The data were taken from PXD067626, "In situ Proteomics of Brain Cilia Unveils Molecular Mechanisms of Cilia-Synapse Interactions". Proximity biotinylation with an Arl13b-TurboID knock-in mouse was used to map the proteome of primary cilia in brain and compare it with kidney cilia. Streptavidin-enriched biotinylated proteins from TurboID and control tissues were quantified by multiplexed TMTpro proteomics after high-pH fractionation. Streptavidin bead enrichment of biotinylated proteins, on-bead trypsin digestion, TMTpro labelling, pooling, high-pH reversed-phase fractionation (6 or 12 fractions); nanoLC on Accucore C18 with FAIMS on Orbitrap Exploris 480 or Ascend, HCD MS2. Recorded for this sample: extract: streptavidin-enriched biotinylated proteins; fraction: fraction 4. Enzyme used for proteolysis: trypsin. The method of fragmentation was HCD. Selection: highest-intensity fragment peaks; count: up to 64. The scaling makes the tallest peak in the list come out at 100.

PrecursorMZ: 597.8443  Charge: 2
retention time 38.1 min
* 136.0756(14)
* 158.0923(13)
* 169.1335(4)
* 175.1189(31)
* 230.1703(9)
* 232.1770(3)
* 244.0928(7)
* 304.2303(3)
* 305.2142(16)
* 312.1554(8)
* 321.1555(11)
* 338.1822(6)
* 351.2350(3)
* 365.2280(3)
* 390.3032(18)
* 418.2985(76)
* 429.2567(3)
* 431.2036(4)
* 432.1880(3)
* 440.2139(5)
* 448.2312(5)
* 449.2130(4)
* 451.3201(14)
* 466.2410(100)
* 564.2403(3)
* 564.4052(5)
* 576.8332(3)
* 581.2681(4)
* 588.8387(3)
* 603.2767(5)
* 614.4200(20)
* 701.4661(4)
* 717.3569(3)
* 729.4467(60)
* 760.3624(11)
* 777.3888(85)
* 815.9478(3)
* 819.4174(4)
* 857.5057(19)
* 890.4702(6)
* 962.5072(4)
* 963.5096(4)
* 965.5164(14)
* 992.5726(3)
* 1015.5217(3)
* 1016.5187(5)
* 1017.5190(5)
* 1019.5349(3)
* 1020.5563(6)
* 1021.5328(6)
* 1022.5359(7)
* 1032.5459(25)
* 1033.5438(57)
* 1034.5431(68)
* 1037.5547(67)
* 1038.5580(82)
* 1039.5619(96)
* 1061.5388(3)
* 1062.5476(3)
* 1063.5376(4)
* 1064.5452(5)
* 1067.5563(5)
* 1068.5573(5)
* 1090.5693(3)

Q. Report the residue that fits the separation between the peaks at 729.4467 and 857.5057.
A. Difference 128.0590, in line with glutamine (Q) (residue mass 128.0586).

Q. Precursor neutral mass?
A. Computed: 1193.674 Da. Method: (m/z − 1.00728) × 2.

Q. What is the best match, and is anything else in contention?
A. {"(tmtpro)-LPVDQYR": "confident, 99%"}

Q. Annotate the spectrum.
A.
mz,ion
466.2410,y3
777.3888,y6
418.2985,b1
729.4467,b4
175.1189,y1
614.4200,b3
857.5057,b5
390.3032,a1
305.2142,cleaved tag
136.0756,imm(Y)
158.0923,y1-NH3
760.3624,y6-NH3
321.1555,y2-NH3
312.1554,int(PVD)
244.0928,int(DQ)
338.1822,y2
448.2312,y3-H2O
440.2139,int(PVDQ)
603.2767,int(PVDQY)
449.2130,y3-NH3
581.2681,y4
564.2403,y4-NH3
588.8387,precursor-H2O 2+

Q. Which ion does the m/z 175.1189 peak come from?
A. m/z 175.1189 is identified as y1, representing the last residue (R), charge 1+.